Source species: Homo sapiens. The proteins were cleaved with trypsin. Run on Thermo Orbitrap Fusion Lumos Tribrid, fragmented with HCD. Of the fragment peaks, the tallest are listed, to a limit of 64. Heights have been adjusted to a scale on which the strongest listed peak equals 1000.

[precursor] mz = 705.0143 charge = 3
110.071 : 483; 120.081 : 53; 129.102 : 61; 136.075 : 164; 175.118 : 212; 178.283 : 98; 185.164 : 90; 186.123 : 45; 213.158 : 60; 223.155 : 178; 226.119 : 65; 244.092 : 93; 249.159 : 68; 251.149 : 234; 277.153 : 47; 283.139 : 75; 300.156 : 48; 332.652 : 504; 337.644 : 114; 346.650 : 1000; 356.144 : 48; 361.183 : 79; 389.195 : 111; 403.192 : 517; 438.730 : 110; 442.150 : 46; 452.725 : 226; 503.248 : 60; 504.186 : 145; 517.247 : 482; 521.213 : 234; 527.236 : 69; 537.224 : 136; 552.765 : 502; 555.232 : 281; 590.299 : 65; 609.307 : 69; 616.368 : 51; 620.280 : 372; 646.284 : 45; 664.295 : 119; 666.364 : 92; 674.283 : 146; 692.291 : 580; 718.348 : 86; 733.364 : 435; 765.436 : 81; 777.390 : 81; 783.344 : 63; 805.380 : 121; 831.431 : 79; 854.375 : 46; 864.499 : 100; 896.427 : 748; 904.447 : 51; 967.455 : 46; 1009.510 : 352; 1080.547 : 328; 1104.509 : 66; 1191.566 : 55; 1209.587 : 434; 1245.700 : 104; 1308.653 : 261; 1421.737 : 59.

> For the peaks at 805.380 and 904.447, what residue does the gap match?
The match is valine (V): gap 99.067, residue mass 99.068.

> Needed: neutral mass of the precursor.
2112.021 Da. Working: subtract the proton mass 1.00728 from the m/z, then multiply by 3.

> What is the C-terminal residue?
That is arginine (R).

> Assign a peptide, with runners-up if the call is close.
- HLC[Carbamidomethyl]GSHLVEALYLVC[Carbamidomethyl]GER (confidence 99%)

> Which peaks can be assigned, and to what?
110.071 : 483 imm. H; 120.081 : 53 ?; 129.102 : 61 ?; 136.075 : 164 imm. Y; 175.118 : 212 y1; 178.283 : 98 ?; 185.164 : 90 internal LV-CO; 186.123 : 45 ?; 213.158 : 60 internal LV; 223.155 : 178 a2; 226.119 : 65 ?; 244.092 : 93 ?; 249.159 : 68 internal LY-CO; 251.149 : 234 b2; 277.153 : 47 internal LY; 283.139 : 75 ?; 300.156 : 48 internal VEA; 332.652 : 504 ?; 337.644 : 114 b6-H2O++; 346.650 : 1000 b6++; 356.144 : 48 ?; 361.183 : 79 y3; 389.195 : 111 ?; 403.192 : 517 b7++; 438.730 : 110 ?; 442.150 : 46 internal C[Carbamidomethyl]GSH; 452.725 : 226 b8++; 503.248 : 60 ?; 504.186 : 145 y4-NH3; 517.247 : 482 b9++; 521.213 : 234 y4; 527.236 : 69 a5; 537.224 : 136 b5-H2O; 552.765 : 502 b10++; 555.232 : 281 b5; 590.299 : 65 ?; 609.307 : 69 b11++; 616.368 : 51 ?; 620.280 : 372 y5; 646.284 : 45 ?; 664.295 : 119 a6; 666.364 : 92 ?; 674.283 : 146 b6-H2O; 692.291 : 580 b6; 718.348 : 86 ?; 733.364 : 435 y6; 765.436 : 81 ?; 777.390 : 81 ?; 783.344 : 63 ?; 805.380 : 121 b7; 831.431 : 79 ?; 854.375 : 46 ?; 864.499 : 100 ?; 896.427 : 748 y7; 904.447 : 51 b8; 967.455 : 46 ?; 1009.510 : 352 y8; 1080.547 : 328 y9; 1104.509 : 66 ?; 1191.566 : 55 ?; 1209.587 : 434 y10; 1245.700 : 104 ?; 1308.653 : 261 y11; 1421.737 : 59 y12.